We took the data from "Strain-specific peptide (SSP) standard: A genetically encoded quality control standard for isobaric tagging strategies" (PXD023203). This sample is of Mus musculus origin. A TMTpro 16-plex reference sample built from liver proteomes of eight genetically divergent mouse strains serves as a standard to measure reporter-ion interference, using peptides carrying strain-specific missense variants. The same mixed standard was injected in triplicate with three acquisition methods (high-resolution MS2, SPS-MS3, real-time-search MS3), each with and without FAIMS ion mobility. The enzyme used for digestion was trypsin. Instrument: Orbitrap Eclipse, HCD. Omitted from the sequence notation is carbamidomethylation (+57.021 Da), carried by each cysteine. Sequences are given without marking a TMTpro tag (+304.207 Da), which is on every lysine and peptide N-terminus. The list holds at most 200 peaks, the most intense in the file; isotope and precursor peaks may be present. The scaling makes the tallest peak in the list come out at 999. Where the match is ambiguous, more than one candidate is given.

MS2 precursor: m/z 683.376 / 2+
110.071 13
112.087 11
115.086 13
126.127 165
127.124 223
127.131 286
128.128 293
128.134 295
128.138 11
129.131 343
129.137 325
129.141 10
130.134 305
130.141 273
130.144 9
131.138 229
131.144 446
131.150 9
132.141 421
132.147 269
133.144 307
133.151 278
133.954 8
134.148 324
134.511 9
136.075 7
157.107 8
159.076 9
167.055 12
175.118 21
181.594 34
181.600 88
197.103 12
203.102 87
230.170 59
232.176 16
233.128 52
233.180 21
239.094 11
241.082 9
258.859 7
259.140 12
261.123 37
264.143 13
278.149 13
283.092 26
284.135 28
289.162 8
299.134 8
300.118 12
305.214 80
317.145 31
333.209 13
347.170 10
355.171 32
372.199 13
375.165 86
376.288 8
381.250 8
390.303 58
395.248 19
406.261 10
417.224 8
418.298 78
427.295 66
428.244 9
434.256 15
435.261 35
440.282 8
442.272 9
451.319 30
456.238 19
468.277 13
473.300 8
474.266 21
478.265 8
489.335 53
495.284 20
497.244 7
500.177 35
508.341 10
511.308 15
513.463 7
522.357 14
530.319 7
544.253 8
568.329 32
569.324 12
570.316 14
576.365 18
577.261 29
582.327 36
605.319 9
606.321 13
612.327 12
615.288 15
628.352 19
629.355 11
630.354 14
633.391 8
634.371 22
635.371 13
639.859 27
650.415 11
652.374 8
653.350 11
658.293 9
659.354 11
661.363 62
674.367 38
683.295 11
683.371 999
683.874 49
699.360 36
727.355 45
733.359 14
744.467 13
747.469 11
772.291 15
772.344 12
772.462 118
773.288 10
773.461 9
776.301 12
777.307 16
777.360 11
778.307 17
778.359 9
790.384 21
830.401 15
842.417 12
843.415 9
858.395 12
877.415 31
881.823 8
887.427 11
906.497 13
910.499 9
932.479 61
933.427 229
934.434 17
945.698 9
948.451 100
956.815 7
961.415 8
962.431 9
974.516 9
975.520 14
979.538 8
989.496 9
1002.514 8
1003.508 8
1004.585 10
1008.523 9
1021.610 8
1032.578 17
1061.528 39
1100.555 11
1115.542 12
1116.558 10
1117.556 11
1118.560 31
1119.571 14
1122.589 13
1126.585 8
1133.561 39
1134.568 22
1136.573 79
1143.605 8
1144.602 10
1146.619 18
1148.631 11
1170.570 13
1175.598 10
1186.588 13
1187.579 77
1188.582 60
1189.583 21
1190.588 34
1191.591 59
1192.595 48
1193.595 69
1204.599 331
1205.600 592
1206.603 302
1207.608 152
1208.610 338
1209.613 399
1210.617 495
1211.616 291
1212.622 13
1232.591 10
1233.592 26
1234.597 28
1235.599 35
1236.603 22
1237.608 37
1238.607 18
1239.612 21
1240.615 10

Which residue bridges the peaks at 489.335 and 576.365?
The two peaks differ by 87.030; this matches serine (S), residue mass 87.032.

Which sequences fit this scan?
IASGRPYNPS
Estimated probability: 99%

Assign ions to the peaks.
112.09 = imm. R-17, 126.13 = reporter, 127.12 = reporter, 127.13 = reporter, 128.13 = reporter, 128.13 = reporter, 128.14 = reporter, 129.13 = reporter, 129.14 = reporter, 129.14 = reporter, 130.13 = reporter, 130.14 = reporter, 130.14 = reporter, 131.14 = reporter, 131.14 = reporter, 131.15 = reporter, 132.14 = reporter, 132.15 = reporter, 133.14 = reporter, 133.15 = reporter, 134.15 = reporter, 136.08 = imm. Y, 203.10 = y2, 299.13 = y3-18, 300.12 = y3-17, 305.21 = whole tag, 317.15 = y3, 390.30 = a1, 395.25 = b5(2+), 418.30 = b1, 435.26 = b6-17(2+), 489.34 = b2, 576.37 = b3, 577.26 = y5, 582.33 = b8(2+), 633.39 = b4, 674.37 = p-18(2+), 683.37 = p(2+), 683.87 = p(2+)+i, 733.36 = y6, 772.46 = b5-17, 773.46 = b5-17+i, 790.38 = y7, 877.42 = y8, 948.45 = y9, 1032.58 = b7-17, 1146.62 = b8-17